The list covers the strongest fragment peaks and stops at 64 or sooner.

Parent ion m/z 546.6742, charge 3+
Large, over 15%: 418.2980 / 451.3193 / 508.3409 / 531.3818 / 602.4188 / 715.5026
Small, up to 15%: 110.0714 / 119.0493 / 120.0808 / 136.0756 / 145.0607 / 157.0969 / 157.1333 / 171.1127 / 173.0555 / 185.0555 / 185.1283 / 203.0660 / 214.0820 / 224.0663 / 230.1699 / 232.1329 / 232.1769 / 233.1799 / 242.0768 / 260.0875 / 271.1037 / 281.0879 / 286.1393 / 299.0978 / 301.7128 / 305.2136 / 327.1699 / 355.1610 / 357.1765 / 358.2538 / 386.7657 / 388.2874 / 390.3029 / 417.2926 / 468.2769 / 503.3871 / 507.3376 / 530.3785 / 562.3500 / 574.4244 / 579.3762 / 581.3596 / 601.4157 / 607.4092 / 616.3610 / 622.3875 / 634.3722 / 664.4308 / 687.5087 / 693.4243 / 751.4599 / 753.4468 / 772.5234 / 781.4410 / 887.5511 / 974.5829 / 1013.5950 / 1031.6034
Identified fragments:
mz,ion
451.3193,y1
508.3409,y2
607.4092,y3
664.4308,y4
751.4599,y5
418.2980,b1
531.3818,b2
602.4188,b3
715.5026,b4
772.5234,b5
887.5511,b6
974.5829,b7
1031.6034,b8
1013.5950,b8-H2O
390.3029,a1
503.3871,a2
574.4244,a3
687.5087,a4
145.0607,internal SG
157.0969,internal GV
157.1333,internal LA-CO
171.1127,internal LG
173.0555,internal GD
185.0555,internal DS-H2O
185.1283,internal LA
203.0660,internal DS
242.0768,internal GDS-H2O
260.0875,internal GDS
286.1393,internal LGD
357.1765,internal ALGD
305.2136,intact tag
Interpretation: [TMTpro]-LLALGDSGVGK[TMTpro] (confidence 0.99)
PTMs: a TMTpro tag on the N-terminus and a TMTpro tag on K11 | Precursor mass error: -0.1 ppm | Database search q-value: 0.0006 | Protein: Ras-related protein Rab-27B (RAB27B, O00194) | Location: 12-22 | Species: Homo sapiens

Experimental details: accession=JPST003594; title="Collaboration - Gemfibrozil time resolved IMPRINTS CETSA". The sample comes from Homo sapiens. Sample details: strain: PC3; fraction: 18. Proteolytic enzyme: trypsin. Recorded with HCD fragmentation (instrument: Q Exactive).